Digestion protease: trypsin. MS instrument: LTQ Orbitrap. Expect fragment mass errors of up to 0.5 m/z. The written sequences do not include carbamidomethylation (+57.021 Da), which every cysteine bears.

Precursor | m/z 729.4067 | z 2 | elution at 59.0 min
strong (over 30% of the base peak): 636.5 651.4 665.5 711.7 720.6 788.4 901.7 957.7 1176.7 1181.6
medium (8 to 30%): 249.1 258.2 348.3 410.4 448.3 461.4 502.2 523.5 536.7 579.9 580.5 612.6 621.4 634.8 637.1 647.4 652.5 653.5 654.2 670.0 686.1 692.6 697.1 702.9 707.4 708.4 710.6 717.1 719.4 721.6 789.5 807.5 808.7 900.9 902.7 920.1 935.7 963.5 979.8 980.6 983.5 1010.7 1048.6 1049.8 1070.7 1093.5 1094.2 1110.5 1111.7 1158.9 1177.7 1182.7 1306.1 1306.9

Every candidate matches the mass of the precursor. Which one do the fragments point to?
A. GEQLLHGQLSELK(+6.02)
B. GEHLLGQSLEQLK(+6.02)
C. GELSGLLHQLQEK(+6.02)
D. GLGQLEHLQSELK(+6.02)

It is C, GELSGLLHQLQEK(+6.02).

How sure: near certain, 99%
Fragment assignments:
410.4 → y3
523.5 → y4
651.4 → y5
788.4 → y6
901.7 → y7
636.5 → y11^2+
807.5 → b8
1048.6 → b10
1176.7 → b11
579.9 → y10^2+ or b11-18^2+
720.6 → prec-18^2+
789.5 → y6 isotope
902.7 → y7 isotope
1177.7 → b11 isotope